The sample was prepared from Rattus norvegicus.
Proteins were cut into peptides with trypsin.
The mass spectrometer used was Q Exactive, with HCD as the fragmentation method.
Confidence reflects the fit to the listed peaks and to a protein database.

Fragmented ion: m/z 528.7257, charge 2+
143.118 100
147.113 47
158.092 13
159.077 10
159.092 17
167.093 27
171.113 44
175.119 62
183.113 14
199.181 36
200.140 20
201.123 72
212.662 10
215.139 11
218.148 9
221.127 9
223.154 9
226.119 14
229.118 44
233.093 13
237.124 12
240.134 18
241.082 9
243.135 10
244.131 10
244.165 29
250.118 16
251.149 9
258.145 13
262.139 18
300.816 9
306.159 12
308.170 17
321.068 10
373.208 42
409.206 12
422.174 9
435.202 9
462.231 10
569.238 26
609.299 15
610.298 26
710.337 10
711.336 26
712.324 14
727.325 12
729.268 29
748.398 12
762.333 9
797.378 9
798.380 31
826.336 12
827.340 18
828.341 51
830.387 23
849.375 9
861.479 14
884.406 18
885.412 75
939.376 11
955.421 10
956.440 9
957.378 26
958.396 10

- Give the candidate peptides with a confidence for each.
  VEVC[Carbamidomethyl]C[Carbamidomethyl]FDK (probable, 90%)

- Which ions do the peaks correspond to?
  147.113: y1, 262.139: y2, 409.206: y3, 569.238: y4, 729.268: y5, 828.341: y6, 957.378: y7, 229.118: b2, 244.131: y2-H2O, 939.376: y7-H2O, 201.123: a2
Likely co-fragmented peptide: GLSSTFTGER (2+, m/z 527.76): 171.113: b2, 175.119: y1, 258.145: b3, 462.231: y4, 609.299: y5, 797.378: y7, 884.406: y8